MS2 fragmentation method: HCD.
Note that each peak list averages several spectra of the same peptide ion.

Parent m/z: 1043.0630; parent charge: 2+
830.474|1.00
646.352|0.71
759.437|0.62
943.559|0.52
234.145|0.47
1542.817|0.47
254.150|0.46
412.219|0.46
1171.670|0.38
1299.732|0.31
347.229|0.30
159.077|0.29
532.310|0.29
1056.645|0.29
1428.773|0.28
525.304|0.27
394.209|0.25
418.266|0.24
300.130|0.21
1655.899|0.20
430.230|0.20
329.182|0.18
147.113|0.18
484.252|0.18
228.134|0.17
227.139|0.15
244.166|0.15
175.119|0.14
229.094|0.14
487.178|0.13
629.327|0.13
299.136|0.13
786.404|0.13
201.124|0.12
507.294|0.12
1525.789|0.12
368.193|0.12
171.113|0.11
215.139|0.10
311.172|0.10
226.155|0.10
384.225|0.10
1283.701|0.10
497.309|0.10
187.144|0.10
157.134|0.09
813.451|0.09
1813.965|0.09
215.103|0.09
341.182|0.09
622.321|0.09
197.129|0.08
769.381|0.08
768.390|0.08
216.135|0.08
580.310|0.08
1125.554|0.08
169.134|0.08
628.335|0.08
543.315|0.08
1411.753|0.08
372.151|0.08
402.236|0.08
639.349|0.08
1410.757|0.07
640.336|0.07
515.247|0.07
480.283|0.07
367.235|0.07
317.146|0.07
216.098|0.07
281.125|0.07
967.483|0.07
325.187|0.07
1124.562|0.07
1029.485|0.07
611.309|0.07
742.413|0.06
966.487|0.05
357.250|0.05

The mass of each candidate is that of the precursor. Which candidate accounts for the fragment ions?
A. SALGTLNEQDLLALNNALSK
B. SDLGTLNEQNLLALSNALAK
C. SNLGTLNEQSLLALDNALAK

A fits best.

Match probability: 0.99
Fragment ions:
y1 147.11
b2 159.08
int. LG 171.11
int. TL-28 187.14
int. TL-18 197.13
int. LS 201.12
int. TL 215.14
y2-18 216.14
int. LN 228.13
int. NN 229.09
y2 234.15
a3 244.17
b3-18 254.15
int. NNA 300.13
b4-18 311.17
b4 329.18
y3 347.23
int. NEQ 372.15
a5 402.24
b5-18 412.22
y4 418.27
b5 430.23
int. NEQD 487.18
b6-18 525.30
y5 532.31
b6 543.32
y6-17 629.33
b7-18 639.35
b7-17 640.34
y6 646.35
y7-17 742.41
y7 759.44
b8-18 768.39
b8-17 769.38
b8 786.40
y8-17 813.45
y8 830.47
y9 943.56
b10 1029.49
y10 1056.65
b11-18 1124.56
b11-17 1125.55
y11 1171.67
y12 1299.73
y13-18 1410.76
y13-17 1411.75
y13 1428.77
y14-17 1525.79
y14 1542.82
y15 1655.90
y17 1813.97